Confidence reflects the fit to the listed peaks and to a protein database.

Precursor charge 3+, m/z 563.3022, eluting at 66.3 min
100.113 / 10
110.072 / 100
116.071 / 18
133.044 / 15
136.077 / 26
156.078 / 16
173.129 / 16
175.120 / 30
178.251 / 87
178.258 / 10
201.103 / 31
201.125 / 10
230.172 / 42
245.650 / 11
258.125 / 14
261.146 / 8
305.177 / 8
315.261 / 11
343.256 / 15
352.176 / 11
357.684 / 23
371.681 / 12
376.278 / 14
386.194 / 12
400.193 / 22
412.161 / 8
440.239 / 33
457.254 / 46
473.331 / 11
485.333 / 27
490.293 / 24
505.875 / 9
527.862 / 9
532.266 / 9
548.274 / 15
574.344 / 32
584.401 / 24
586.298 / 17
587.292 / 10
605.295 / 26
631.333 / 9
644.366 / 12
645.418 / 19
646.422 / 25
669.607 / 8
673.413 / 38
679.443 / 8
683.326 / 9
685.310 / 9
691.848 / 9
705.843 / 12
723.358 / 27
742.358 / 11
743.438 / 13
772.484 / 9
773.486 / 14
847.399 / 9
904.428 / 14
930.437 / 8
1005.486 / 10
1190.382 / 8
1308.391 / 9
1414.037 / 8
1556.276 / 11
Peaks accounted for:
ion	m/z
y1	175.120
y4	440.239
y6	683.326
b1	343.256
b2	490.293
b4	644.366
b5	743.438
b5-64	679.443
a1	315.261
imm H	110.072
imm Y	136.077
tag ion	230.172
Ranked matches:
* (tmt)-IM(ox)PGVVYQDHGAR, secure, 99%
PTMs: a TMT 6/10/11-plex tag on the N-terminus and oxidation on M2; Elemental formula: C71[13C]4H119N20[15N]O21S; Calculated monoisotopic mass: 1686.8715 Da; Precursor error: +7.9 ppm; Cleavages seen: 7 of 12; Source protein: Molybdopterin oxidoreductase (Dhaf_0581, B8FV01); Location: 769-781; Taxon: Desulfitobacterium hafniense; Measured neutral mass: 1686.885 Da; Stretches of unproven order: P3-G4, V6-Y7, Q8-D9, H10-A12

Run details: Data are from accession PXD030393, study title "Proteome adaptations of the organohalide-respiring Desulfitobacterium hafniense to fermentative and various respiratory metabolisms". Sample organism: Desulfitobacterium hafniense DCB-2. Conditions of this sample: strain: DCB-2; material: cells; extract: OFF-Gel peptide fraction; fraction: 10. The protein sample was treated with trypsin for digestion. The peptide ions were fragmented by HCD; the mass spectrometer was Orbitrap Fusion Lumos.